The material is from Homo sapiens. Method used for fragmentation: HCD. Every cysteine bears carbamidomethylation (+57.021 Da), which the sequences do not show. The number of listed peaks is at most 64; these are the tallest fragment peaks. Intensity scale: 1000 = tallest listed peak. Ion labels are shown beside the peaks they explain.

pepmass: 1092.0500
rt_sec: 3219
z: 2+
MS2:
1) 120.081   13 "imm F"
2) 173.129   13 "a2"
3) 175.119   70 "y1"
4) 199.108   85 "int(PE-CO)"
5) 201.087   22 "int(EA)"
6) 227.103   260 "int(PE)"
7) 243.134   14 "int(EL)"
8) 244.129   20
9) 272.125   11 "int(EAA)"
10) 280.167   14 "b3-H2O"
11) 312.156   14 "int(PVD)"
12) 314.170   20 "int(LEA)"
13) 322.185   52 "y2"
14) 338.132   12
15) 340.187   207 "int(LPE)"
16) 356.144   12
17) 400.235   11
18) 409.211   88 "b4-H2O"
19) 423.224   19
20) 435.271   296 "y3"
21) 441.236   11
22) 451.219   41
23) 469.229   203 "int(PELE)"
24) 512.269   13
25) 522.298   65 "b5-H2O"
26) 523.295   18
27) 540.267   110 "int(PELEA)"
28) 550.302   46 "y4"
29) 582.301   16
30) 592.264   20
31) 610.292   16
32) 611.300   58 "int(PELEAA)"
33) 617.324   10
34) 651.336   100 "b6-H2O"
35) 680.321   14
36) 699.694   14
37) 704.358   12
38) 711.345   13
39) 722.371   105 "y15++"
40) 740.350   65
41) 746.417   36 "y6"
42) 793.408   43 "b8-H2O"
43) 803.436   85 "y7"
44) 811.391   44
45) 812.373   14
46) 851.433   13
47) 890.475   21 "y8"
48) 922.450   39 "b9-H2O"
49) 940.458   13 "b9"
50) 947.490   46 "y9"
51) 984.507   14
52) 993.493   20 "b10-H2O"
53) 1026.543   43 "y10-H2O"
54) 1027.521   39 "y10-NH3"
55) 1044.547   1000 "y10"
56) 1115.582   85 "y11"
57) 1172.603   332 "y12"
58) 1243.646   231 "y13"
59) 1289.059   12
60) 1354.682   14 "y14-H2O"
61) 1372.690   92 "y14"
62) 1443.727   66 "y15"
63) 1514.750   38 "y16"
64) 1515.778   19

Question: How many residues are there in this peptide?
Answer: It contains 22 residues.

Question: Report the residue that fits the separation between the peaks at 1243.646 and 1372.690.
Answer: Measured gap 129.044 versus residue mass 129.043: a match to glutamate (E).

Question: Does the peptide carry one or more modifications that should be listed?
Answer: No, there is none to report.

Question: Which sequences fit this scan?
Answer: SLPELEAAEAGAPGSGPVDLFR - secure